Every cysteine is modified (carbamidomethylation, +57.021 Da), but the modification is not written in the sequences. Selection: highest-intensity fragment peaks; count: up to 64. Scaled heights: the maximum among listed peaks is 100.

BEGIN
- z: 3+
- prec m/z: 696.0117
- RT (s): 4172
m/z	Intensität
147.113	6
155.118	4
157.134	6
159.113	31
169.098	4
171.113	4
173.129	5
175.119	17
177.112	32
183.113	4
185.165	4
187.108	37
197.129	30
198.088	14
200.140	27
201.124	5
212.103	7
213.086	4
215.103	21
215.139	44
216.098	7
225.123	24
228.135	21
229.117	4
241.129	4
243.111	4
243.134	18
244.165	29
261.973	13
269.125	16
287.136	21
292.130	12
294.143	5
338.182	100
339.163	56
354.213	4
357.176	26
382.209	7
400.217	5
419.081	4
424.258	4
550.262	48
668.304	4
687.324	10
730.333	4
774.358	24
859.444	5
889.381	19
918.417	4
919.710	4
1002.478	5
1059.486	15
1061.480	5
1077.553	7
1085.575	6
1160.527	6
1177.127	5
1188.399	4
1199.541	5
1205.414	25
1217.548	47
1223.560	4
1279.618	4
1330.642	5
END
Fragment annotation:
171.113 internal LG
175.119 y1
198.088 internal GGT-H2O
200.140 internal LN-CO
201.124 internal IN[Deamidated]-CO
213.086 internal PD
215.139 a2
216.098 internal GGT
225.123 b2-H2O
228.135 internal LN
229.117 internal IN[Deamidated]
243.134 b2
287.136 internal GGTA
338.182 y2
339.163 b3-H2O
357.176 b3
550.262 y4
687.324 y5
774.358 y6
889.381 y7
1059.486 y9
1160.527 y10
1199.541 y11-H2O
1217.548 y11
1330.642 y12
Best candidate: ELNLGGTAIGTGIN[Deamidated]SHPDYR (confidence 99%)
Mods: deamidation on N14
Molecular formula: C89H140N26O32
Calculated monoisotopic mass: 2085.0127 Da
Bonds covered: 12 of 19
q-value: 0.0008
From protein: Aspartate ammonia-lyase (aspA, P56149)
Observed mass: 2085.013 Da
Order taken from the database: E1-L2, L4-A8, G12-I13, P17-D18

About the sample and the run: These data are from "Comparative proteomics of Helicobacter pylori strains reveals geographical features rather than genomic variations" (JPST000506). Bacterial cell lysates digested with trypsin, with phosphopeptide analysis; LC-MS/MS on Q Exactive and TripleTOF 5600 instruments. Recorded for this sample: organism: Helicobacter pylori. The proteins had been digested by trypsin.